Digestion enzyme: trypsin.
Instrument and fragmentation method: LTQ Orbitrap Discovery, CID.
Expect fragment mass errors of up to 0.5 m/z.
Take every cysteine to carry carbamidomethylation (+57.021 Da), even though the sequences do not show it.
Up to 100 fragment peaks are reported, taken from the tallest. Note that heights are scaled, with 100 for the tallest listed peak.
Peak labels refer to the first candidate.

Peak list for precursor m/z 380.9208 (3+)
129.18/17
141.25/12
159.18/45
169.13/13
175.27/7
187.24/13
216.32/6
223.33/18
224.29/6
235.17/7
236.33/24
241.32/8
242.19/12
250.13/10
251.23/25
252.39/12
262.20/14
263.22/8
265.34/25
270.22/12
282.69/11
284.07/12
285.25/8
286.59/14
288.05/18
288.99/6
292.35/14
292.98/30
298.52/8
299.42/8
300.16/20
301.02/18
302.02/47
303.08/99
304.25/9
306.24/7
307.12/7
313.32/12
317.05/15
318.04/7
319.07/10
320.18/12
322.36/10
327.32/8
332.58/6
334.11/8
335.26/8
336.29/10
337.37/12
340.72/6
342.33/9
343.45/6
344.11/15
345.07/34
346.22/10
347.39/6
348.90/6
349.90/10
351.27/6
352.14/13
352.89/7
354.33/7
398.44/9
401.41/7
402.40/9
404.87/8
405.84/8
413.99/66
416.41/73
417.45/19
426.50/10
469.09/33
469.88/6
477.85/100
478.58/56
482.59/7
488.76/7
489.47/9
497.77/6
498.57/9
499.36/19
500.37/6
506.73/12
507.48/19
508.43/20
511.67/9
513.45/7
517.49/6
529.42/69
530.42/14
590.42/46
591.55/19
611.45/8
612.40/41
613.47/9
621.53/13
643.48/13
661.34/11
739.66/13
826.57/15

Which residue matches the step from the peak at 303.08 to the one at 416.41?
Taking the difference yields 113.33, in agreement with leucine or isoleucine (L/I), residue mass 113.08.

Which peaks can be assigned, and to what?
303.08 -> y2 +RK, 416.41 -> y3 +I, 529.42 -> y4 +L, 826.57 -> y7 +SPL, 413.99 -> y7 2+, 477.85 -> y8 2+ +K, 499.36 -> b5, 250.13 -> b5 2+, 612.40 -> b6 +L, 497.77 -> b9 2+ +LIR, 129.18 -> y1-H2O, 169.13 -> b2-H2O, 159.18 -> a2, 417.45 -> y3 isotope, 500.37 -> b5 isotope, 530.42 -> y4 isotope, 613.47 -> b6 isotope

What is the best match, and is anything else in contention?
SVKSPLLIRK
Match confidence: very high, 99%

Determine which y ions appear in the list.
y2, y3, y4, y7 and y8.